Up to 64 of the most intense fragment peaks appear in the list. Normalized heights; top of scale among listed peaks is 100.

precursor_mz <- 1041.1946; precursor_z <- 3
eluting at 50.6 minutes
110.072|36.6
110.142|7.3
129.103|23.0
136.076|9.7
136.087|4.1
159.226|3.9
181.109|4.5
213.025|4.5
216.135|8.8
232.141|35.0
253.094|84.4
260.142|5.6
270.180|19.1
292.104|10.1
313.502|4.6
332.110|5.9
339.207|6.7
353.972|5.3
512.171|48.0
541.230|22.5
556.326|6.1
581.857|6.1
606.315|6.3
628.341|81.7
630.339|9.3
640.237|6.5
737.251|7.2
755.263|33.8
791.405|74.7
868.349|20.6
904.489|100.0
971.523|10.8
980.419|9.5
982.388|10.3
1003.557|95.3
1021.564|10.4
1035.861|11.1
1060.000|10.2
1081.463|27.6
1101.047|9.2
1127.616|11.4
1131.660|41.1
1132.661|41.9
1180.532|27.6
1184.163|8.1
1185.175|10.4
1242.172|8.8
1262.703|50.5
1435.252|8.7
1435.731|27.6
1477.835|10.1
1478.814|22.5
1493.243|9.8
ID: HDSGDQDINVVSTYISKMKVIYPAVEGR
P(correct): 99%
Alternatives: none close
Mods: none
Monoisotopic mass: 3120.5550 Da
Error: +2.2 ppm
Matched intensity: 80%
Bonds covered: 16 of 27
Protein: 5'-nucleotidase (NT5E, P21589)
Neutral mass: 3120.562 Da
Interpreted peaks: y8 at 904.49, y9 at 1003.56, b2 at 253.09, y6 at 628.34, y7 at 791.41, y11 at 1262.70, b5 at 512.17, y10 M+1 at 1132.66, y10 at 1131.66, H immonium at 110.07, y2 at 232.14, b7 at 755.26, b11 at 1180.53, b10 at 1081.46, b10²⁺ at 541.23, b8 at 868.35, y20²⁺ at 1127.62, y17²⁺ at 971.52, b9 at 982.39, b19²⁺ at 1060.00, y13 at 1477.84, Y immonium at 136.08, b20-NH3²⁺ at 1101.05, int. SK at 216.14, y26²⁺ at 1435.25, y21²⁺ at 1184.16, b7-H2O at 737.25, b6 at 640.24, int. KM at 260.14

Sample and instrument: The sample under study is from Homo sapiens. The digestion used trypsin. Dissociation method: HCD.